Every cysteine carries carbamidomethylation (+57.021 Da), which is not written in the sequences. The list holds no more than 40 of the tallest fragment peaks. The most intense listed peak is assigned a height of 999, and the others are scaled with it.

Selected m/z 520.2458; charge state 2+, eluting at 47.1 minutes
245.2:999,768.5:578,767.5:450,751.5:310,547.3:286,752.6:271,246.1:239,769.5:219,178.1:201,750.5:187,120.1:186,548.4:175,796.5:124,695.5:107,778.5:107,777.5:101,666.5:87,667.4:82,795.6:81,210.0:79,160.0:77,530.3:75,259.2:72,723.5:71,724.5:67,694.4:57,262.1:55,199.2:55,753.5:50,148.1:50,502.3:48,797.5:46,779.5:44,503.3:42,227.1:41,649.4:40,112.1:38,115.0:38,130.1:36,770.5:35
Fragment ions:
- y2, 245.2
- b5, 547.3
- imm(F), 120.1
- b7-NH3, 778.5
- b7-H2O, 777.5
- a6, 666.5
- b7, 795.6
- b5-NH3, 530.3
- b6, 694.4
- y1, 148.1
- b7-NH3 isotope, 779.5
- y2-H2O, 227.1
- y1-H2O, 130.1
Plausible peptides:
#1 RFGGEFTPE: 99%
Mods: none; Calculated monoisotopic mass: 1038.4771 Da; Error: -0.0 ppm; Matched intensity: 36%; Cleavages seen: 4 of 8; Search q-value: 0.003; Cleavage: one end was not made by the enzyme

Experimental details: Digestion: trypsin. Frag. method: HCD. MS2 resolution: low (0.5 m/z tolerance).